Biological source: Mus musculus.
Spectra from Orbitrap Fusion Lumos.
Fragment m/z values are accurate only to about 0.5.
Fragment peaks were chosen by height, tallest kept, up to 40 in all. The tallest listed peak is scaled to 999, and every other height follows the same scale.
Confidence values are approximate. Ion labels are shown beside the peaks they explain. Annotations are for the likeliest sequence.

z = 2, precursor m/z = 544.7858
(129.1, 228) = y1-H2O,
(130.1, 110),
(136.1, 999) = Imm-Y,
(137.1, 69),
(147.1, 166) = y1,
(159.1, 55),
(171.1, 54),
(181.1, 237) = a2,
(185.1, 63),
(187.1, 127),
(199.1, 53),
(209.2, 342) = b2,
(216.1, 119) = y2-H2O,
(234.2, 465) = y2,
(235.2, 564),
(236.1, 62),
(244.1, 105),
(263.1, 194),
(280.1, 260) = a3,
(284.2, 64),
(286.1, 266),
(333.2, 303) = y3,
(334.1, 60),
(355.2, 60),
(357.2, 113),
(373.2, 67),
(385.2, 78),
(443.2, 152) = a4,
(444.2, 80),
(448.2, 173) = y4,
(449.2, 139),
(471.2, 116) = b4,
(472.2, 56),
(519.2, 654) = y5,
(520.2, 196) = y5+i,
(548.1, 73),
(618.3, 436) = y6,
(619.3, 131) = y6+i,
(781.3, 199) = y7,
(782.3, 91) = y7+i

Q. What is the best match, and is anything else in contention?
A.
1. (-nh3)-QPVYVADVSK - 0.99